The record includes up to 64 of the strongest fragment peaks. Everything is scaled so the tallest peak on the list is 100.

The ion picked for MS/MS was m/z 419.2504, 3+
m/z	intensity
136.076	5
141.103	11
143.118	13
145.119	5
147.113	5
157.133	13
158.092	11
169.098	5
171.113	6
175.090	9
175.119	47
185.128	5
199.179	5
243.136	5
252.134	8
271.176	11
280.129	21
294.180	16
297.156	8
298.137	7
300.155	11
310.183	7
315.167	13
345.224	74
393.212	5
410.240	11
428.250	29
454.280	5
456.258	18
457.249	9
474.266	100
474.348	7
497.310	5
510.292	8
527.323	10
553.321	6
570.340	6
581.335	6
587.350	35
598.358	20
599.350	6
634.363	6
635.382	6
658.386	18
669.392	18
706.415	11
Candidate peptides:
1. EK[Carbamidomethyl]LVAALEGLR | 40%
2. [Carbamidomethyl]-EKLVAALEGLR | 30%
Too few site-determining ions to place the modification firmly.
Identified fragments, assuming the first:
143.118  internal-VA-CO
157.133  internal-AL-CO
158.092  y1-NH3
171.113  internal-VA
175.119  y1
185.128  internal-AL
243.136  internal-LE
271.176  y2-NH3
294.180  y5^2
297.156  b2-H2O
298.137  b2-NH3
300.155  internal-LEG
315.167  b2
345.224  y3
410.240  b3-H2O
428.250  b3
456.258  b8^2
474.266  y4
510.292  b4-NH3
527.323  b4
581.335  b5-NH3
587.350  y5
598.358  b5
658.386  y6
669.392  b6

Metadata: Source species: Cupriavidus metallidurans CH34. The sample: medium: Tris-buffered mineral salt medium with sodium gluconate. Digestion: trypsin. MS2 spectra: HCD, acquired on Orbitrap Exploris 480.